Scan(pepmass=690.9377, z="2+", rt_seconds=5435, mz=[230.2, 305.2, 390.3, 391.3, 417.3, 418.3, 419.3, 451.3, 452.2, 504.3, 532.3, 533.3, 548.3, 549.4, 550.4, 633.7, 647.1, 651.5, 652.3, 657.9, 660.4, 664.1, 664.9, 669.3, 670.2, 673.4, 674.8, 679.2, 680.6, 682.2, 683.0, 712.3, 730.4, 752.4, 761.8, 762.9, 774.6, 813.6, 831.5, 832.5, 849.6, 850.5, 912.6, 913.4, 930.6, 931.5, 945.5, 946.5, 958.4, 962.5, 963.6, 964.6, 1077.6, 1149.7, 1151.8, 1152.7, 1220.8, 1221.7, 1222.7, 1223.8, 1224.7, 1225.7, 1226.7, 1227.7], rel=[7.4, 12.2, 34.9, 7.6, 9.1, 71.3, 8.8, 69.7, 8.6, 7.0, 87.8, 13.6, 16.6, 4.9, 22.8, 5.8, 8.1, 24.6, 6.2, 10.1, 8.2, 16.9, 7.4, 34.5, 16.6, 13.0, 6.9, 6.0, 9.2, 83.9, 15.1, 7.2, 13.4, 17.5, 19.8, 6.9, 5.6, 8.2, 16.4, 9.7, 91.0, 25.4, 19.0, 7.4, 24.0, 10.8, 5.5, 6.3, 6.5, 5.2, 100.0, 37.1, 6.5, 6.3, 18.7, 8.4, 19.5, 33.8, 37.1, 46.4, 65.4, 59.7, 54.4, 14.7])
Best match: [+304.2071]-INPTTVK[+304.2071] 0.99
Modified residues: a TMTpro tag on the N-terminus and a TMTpro tag on K7
Elemental formula: C50[13C]14H111N11[15N]4O17
Calculated mass: 1379.8633 Da
Precursor mass error: -1.8 ppm
Explained intensity: 54%
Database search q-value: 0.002
Protein's organism: Homo sapiens
Measured neutral mass: 1379.861 Da
Ion assignments: a(1) (390.3), b(1) (418.3), b(1) isotope (419.3), y(1) (451.3), y(1) isotope (452.2), a(2) (504.3), b(2) (532.3), y(2) (550.4), y(3) (651.5), y(3) isotope (652.3), p-H2O 2+ (682.2), b(4)-H2O (712.3), b(4) (730.4), y(4) (752.4), b(5) (831.5), y(5) (849.6), y(5) isotope (850.5), b(6)-H2O (912.6), b(6) (930.6), b(6) isotope (931.5), y(6)-H2O (945.5), y(6)-NH3 (946.5), y(6) (963.6), y(6) isotope (964.6)

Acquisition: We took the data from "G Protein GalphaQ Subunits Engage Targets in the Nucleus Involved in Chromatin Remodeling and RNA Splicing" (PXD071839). The sample material stems from Homo sapiens. Conditions of this sample: strain: HEK293A; material: cells; extract: streptavidin pulldown of biotinylated proteins; multiplexed conditions: Galphaq(Q209L)-TurboID, Galphaq(wild type)-TurboID, TurboID-CaaX control. Cleavage enzyme: trypsin. Mass spectrometer Orbitrap Fusion, fragmentation CID. Fragment m/z values are accurate only to about 0.5.